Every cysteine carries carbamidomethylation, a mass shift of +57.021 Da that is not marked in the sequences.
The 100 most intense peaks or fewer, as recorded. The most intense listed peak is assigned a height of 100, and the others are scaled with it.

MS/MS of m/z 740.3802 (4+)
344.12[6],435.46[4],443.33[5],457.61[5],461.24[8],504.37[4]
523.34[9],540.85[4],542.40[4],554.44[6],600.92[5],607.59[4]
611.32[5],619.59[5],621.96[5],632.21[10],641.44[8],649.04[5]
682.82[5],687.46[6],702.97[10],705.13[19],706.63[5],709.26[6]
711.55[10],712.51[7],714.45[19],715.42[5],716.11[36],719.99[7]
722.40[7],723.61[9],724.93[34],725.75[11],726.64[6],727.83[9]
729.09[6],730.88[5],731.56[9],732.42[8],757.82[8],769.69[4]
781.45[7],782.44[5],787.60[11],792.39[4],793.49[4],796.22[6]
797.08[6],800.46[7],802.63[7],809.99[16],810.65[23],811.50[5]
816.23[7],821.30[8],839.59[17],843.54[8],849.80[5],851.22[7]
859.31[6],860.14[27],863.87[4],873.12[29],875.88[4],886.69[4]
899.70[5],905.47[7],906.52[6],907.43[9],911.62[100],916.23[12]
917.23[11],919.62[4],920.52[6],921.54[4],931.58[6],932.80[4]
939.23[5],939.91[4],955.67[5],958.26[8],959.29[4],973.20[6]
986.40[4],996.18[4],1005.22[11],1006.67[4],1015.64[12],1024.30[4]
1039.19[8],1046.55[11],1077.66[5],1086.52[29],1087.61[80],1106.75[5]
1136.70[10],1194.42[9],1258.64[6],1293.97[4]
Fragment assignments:
  687.46 y6+
  931.58 y8+ +ED
  781.45 y13++
  809.99 y14++ +G
  916.23 y16++ +LV
  1086.52 y19++ +PMI
  724.93 y19+++
  757.82 y20+++ +V
  873.12 y23+++ +TED
  787.60 b7+
  1015.64 b9+ +PM
  958.26 b17++
Interpretation: VKDTEDVPMILVGNKCDLEDERVVGK
Posterior probability: 0.99
Modified residues: only the fixed ones; Molecular formula: C125H212N34O44S2; Calculated monoisotopic mass: 2957.4838 Da; Intensity explained: 18%; Bonds covered: 10 of 25; Source protein: Ras-related protein Rap-1A (Rap1a, P62835); Measured neutral mass: 2957.492 Da; Order not fixed by the main ion series: V1-D3, T4-D6, P8-M9, L11-V12, N14-D17, E19-D20, E21-K26

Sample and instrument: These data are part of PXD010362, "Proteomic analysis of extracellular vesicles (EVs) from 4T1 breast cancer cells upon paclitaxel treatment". Sample: Mus musculus. Sample details: strain: 4T1; material: extracellular vesicles; treatment: vehicle (cremophor); time: 72 h; medium: EV-depleted medium with 5% FBS. Tandem mass spectra were obtained on LTQ Orbitrap Elite. Low-resolution MS/MS; allow 0.5 m/z on fragment masses.